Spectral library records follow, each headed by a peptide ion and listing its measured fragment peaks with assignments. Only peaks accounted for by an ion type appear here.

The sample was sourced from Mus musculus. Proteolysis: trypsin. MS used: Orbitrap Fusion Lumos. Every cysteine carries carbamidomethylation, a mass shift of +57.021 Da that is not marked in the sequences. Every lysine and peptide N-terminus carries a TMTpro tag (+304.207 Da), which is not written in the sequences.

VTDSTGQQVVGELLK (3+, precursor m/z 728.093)
101.072 196 <immonium Q>, 186.089 238 <GQ internal>, 305.215 186 <tag ion>, 404.286 198 <b1>, 451.322 999 <y1>, 564.406 593 <y2>, 620.359 414 <b3>, 677.498 302 <y3>, 689.384 144 <b4-H2O>, 707.392 298 <b4>
790.434 181 <b5-H2O>, 806.525 104 <y4>, 808.441 427 <b5>, 863.556 314 <y5>, 865.466 335 <b6>, 993.520 406 <b7>
Estimated confidence: high, 99%